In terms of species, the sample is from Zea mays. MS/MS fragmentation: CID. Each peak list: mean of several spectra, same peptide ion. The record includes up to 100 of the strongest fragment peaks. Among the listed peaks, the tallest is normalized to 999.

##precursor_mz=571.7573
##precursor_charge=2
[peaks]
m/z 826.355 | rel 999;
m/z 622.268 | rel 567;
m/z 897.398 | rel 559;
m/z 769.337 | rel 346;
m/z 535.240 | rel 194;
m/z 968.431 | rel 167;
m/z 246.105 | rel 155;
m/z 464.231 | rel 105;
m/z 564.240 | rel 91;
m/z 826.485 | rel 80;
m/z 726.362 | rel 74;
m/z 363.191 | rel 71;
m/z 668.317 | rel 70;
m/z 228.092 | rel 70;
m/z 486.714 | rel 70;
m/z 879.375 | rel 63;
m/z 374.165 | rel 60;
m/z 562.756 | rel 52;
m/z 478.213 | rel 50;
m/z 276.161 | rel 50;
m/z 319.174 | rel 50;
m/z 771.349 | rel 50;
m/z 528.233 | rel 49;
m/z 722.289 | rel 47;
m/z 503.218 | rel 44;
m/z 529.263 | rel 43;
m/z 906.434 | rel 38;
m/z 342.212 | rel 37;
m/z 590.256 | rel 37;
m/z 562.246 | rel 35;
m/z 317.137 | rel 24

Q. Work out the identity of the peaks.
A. 276.161: y2, 363.191: y3, 478.213: y4, 535.240: y5, 622.268: y6, 769.337: y7, 826.355: y8, 897.398: y9, 968.431: y10, 528.233: y11²⁺, 246.105: b3, 317.137: b4, 374.165: b5, 879.375: y9-H2O, 228.092: b3-H2O, 503.218: b6-H2O, 590.256: b7-H2O, 562.756: precursor-H2O²⁺

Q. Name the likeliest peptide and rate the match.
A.
1. SSAAGFSGDSTR (0.99)

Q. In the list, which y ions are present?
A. y2, y3, y4, y5, y6, y7, y8, y9, y10 and y11.

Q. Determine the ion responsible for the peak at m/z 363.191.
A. m/z: 363.191 | Ion: y3 | Description: the last 3 residues (STR), charge 1+

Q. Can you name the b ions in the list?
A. b3, b4 and b5.